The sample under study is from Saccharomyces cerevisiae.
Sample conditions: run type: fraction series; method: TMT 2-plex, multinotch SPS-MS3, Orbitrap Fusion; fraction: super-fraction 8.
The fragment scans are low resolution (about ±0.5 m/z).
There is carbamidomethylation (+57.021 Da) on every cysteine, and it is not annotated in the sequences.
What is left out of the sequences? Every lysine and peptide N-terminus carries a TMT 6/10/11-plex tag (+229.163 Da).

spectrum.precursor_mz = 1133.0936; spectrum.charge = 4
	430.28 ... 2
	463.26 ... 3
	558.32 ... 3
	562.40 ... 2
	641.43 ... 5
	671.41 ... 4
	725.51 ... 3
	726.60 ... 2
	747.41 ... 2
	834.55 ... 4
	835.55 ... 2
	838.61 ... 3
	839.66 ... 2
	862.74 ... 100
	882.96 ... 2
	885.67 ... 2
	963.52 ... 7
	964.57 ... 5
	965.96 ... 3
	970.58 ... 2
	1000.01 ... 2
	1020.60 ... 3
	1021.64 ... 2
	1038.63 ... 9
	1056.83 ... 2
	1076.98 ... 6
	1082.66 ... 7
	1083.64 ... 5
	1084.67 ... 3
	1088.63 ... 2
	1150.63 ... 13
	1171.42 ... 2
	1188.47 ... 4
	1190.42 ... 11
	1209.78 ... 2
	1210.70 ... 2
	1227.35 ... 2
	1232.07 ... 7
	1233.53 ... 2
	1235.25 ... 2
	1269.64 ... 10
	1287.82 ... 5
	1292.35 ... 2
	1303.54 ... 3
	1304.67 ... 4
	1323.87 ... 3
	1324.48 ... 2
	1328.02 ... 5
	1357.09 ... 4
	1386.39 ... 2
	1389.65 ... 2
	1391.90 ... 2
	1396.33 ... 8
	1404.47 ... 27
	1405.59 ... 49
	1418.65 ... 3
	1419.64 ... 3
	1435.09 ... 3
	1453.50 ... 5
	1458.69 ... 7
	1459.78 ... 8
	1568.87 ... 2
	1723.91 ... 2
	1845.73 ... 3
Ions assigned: 463.26 [y2], 562.40 [y3], 725.51 [y4], 838.61 [y5], 1082.66 [y7], 1235.25 [y15(2+)], 430.28 [b2], 558.32 [b3], 671.41 [b4], 834.55 [b5], 963.52 [b6], 1020.60 [b7], 1188.47 [b9], 1303.54 [b10], 1418.65 [b11], 1404.47 [b21(2+)], 726.60 [y4 iso1], 835.55 [b5 iso1], 839.66 [y5 iso1], 964.57 [b6 iso1], 1021.64 [b7 iso1], 1083.64 [y7 iso1], 1419.64 [b11 iso1]
Best candidate: AEQLYEGPADDANCIAIKNCDPKADLMLYVSK
Chance of being right: 99%
PTMs: only the fixed ones
Backbone bonds with an ion: 16 of 31
Source protein: Elongation factor 2 (EFT1, P32324)
Protein positions: 353-384
Protein's organism: Saccharomyces cerevisiae
Precursor neutral mass: 4528.345 Da
Order not fixed by the main ion series: A1-E2, P8-A9, A12-I17, K18-D21, P22-D25, L26-M27, S31-K32